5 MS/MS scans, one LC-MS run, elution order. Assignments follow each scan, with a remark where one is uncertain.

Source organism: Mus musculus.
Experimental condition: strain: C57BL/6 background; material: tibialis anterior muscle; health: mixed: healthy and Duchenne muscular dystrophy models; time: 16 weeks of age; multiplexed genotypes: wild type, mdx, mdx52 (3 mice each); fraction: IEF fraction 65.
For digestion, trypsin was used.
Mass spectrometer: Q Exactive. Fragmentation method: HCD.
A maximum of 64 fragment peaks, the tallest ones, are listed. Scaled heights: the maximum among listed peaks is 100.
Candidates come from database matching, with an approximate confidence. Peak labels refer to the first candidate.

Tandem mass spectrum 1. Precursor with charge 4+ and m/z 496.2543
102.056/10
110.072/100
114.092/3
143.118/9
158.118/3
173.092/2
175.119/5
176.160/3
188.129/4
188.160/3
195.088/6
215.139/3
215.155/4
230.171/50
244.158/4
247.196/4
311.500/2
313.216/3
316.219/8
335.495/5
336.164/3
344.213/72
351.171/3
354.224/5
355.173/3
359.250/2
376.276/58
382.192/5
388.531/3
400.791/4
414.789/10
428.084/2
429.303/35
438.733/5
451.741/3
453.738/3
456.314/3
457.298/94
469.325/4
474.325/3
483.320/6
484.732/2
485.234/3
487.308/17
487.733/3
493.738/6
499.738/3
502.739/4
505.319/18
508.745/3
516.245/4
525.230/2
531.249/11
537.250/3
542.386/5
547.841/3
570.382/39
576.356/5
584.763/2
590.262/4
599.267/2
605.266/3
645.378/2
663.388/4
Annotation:
- 376.276: y1 +K(+229.16)
- 505.319: y2 +E
- 576.356: y3 +A
- 663.388: y4 +S
- 344.213: b1 +(+229.16)-N
- 457.298: b2 +I
- 570.382: b3 +I
- 354.224: b4^2+ +H
- 502.739: b7^2+ +GSD(+37.95)
- 359.250: y1-NH3
- 487.308: y2-H2O
- 244.158: y2-H2O^2+
- 645.378: y4-H2O
- 493.738: b7-H2O^2+
- 537.250: b8-H2O^2+
- 316.219: a1
- 429.303: a2
- 542.386: a3
- 195.088: HG internal
- 102.056: Imm-E
- 110.072: Imm-H
- 230.171: whole tag
Top candidate: (+229.16)-NIIHGSDSVESAEK(+229.16) and a calcium ion in place of two protons (+37.947 Da), position not fixed by the fragments 90%

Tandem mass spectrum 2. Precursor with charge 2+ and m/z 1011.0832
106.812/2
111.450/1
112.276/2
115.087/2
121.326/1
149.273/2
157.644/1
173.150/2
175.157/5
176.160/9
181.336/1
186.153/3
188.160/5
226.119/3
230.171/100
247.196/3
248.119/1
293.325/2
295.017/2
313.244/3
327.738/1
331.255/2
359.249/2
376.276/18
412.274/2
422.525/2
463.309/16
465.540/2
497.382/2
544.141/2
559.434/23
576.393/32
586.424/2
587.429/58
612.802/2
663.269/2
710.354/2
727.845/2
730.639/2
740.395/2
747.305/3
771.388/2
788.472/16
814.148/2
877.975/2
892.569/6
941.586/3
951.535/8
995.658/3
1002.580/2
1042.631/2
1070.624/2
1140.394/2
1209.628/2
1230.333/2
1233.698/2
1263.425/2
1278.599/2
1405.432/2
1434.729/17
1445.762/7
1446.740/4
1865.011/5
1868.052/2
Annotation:
- 376.276: y1 +K(+229.16)
- 463.309: y2 +S
- 576.393: y3 +L
- 788.472: y5 +PD
- 951.535: y6 +Y
- 1209.628: y8 +EE
- 1434.729: y10 +PQ
- 587.429: b1 +(+229.16)-K(+229.16)
- 941.586: b4 +PQE
- 1070.624: b5 +E
- 1233.698: b6 +Y
- 1445.762: b8 +PD
- 359.249: y1-NH3
- 559.434: a1
- 1042.631: a5
- 226.119: PQ internal
- 230.171: whole tag
Top candidate: (+229.16)-K(+229.16)PQEEYPDLSK(+229.16) 99%

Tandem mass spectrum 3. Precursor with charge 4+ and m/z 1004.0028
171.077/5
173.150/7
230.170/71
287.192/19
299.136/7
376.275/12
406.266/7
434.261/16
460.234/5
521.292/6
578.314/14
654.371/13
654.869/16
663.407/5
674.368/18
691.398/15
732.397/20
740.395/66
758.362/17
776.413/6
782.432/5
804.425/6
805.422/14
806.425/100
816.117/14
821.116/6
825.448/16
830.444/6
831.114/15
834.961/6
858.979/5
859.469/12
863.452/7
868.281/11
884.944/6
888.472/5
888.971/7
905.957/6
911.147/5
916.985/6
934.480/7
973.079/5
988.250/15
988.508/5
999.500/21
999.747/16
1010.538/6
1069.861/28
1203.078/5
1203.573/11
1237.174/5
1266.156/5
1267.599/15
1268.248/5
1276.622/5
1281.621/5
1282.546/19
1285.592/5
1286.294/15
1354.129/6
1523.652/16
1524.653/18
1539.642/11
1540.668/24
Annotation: -
Top candidate: unidentified

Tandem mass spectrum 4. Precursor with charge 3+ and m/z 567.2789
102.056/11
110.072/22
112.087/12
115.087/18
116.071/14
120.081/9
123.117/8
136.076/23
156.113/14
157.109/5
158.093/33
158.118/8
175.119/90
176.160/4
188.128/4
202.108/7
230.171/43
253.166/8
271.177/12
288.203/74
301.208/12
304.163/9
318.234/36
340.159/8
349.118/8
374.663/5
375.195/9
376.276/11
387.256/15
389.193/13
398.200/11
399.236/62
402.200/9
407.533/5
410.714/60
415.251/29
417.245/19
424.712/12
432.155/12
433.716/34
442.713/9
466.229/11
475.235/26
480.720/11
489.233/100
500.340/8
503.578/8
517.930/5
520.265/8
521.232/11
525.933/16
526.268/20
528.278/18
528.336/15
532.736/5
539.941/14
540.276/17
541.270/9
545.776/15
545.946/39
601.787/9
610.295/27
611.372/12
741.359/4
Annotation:
- 175.119: y1 +R
- 288.203: y2 +L
- 417.245: y3 +E
- 301.208: b1 +(+229.16)-A
- 415.251: b2 +N
- 528.336: b3 +L
- 157.109: y1-H2O
- 158.093: y1-NH3
- 271.177: y2-NH3
- 399.236: y3-H2O
- 340.159: y5-H2O^2+
- 611.372: b4-CH4SO
- 387.256: a2
- 500.340: a3
- 545.946: precursor-CH4SO^3+
- 102.056: Imm-E
- 112.087: Imm-R-NH3
- 230.171: whole tag
Top candidate: (+229.16)-ANLM(+15.99)QAEIEELR + a calcium ion in place of two protons (+37.947 Da) (site open) 90%

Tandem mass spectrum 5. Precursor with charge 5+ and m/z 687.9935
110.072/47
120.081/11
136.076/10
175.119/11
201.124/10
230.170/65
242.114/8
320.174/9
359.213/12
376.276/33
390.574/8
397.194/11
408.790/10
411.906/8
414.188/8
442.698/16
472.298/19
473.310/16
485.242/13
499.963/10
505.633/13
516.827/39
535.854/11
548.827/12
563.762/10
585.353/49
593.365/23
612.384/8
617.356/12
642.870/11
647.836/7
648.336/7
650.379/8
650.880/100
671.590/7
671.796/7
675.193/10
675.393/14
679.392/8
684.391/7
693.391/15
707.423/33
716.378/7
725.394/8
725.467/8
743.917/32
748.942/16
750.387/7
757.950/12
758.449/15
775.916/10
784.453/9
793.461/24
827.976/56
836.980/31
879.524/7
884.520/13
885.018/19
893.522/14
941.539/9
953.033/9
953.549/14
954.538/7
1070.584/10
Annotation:
- 376.276: y1 +K(+229.16)
- 548.827: y5^2+
- 617.356: y6^2+ +H
- 411.906: y6^3+
- 725.394: y8^2+ +TD
- 775.916: y9^2+ +T
- 359.213: b1 +(+229.16)-E
- 472.298: b2 +L
- 535.854: b5^2+ +IQK(+229.16)
- 593.365: b6^2+ +D
- 650.880: b7^2+ +D
- 707.423: b8^2+ +I
- 757.950: b9^2+ +T
- 793.461: b10^2+ +A
- 836.980: b11^2+ +S
- 893.522: b12^2+ +L
- 516.827: y5-CH4SO^2+
- 585.353: y6-CH4SO^2+
- 693.391: y8-CH4SO^2+
- 743.917: y9-CH4SO^2+
- 748.942: b9-H2O^2+
- 784.453: b10-H2O^2+
- 827.976: b11-H2O^2+
- 884.520: b12-H2O^2+
- 885.018: b12-NH3^2+
- 684.391: precursor-NH3^5+
- 201.124: SL internal
- 716.378: QK(+229.16)DD internal
- 110.072: Imm-H
- 230.170: whole tag
- 758.449: b9^2+ M+1
Top candidate: (+229.16)-ELIQK(+229.16)DDITASLVTTDHSEM(+15.99)K(+229.16)K(+229.16) with an M+1 precursor 99%